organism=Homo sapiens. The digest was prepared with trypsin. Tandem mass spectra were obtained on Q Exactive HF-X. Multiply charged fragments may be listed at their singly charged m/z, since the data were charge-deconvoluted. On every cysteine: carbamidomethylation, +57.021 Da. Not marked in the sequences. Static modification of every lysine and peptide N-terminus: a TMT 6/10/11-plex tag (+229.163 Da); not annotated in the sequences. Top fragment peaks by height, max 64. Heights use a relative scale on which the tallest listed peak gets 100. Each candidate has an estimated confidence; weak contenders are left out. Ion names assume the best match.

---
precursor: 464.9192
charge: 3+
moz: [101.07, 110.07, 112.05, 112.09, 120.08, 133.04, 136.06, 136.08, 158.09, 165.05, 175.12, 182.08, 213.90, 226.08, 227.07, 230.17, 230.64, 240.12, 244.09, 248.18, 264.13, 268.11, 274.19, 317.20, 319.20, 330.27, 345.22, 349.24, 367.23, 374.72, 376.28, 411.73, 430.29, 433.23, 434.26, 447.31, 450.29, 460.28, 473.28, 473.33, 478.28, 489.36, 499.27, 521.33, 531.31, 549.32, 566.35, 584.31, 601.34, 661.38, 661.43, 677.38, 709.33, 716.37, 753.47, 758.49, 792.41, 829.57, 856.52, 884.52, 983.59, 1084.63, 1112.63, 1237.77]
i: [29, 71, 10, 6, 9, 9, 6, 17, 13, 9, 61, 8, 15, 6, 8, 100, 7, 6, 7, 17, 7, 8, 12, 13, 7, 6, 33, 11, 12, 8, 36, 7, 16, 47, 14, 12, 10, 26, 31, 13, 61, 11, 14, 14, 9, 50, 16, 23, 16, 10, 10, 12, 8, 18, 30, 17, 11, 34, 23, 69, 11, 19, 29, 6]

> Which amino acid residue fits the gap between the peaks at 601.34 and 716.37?
Delta = 115.03; match: aspartate (D) (residue mass 115.03).

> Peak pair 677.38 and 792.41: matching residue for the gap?
The difference is 115.03, which corresponds to aspartate (D), residue mass 115.03.

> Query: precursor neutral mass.
M = (m/z − 1.00728) × 3 = 1391.736 Da.

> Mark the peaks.
y1: 175.12
y2: 274.19
y3: 345.22
y4: 473.28
y5: 601.34
y6: 716.37
b2: 478.28
b3: 549.32
b4: 677.38
b5: 792.41
y1-NH3: 158.09
y5-NH3: 584.31
b2-H2O: 460.28
b3-H2O: 531.31
a1: 349.24
a2: 450.29
a3: 521.33
imm(Q): 101.07
imm(R-NH3): 112.09
imm(F): 120.08
intact tag: 230.17

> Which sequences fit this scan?
FTAQDQQAVR
Probability correct: 99%
Next best: n/a

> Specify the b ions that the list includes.
b2, b3, b4 and b5.

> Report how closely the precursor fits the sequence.
m/z (calc) = 464.9193; error = -0.2 ppm.